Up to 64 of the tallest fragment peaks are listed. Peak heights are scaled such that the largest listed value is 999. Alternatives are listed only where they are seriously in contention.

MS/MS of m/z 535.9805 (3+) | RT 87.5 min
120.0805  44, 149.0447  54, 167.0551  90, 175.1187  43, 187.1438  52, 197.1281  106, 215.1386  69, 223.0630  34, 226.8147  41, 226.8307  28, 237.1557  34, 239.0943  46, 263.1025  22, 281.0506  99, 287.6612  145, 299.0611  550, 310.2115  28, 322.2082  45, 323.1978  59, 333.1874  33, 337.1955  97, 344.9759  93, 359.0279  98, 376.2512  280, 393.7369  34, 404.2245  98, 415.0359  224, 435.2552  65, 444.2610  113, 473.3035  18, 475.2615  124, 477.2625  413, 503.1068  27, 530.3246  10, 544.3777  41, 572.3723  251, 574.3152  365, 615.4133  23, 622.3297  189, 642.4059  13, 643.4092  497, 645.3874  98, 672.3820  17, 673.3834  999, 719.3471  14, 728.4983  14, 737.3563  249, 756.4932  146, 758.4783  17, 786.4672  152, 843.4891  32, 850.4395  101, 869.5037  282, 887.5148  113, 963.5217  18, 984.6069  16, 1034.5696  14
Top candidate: [TMTpro]-APVALLDFAASAR - 0.99
Elemental formula: C67[13C]7H121N17[15N]2O20
Theoretical neutral mass: 1604.9211 Da
Mass error: -0.9 ppm
Cleavages seen: 11 of 12
Residues whose order the peaks leave open: S11-A12
Labelled peaks:
m/z 175.12: y1
m/z 333.19: y3
m/z 404.22: y4
m/z 475.26: y5
m/z 622.33: y6
m/z 737.36: y7
m/z 850.44: y8
m/z 963.52: y9
m/z 1034.57: y10
m/z 376.25: b1
m/z 473.30: b2
m/z 572.37: b3
m/z 643.41: b4
m/z 756.49: b5
m/z 984.61: b7
m/z 719.35: y7-H2O
m/z 544.38: a3
m/z 615.41: a4
m/z 728.50: a5
m/z 120.08: immonium F

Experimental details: Digested with trypsin. The peptides were measured on Orbitrap Fusion Lumos.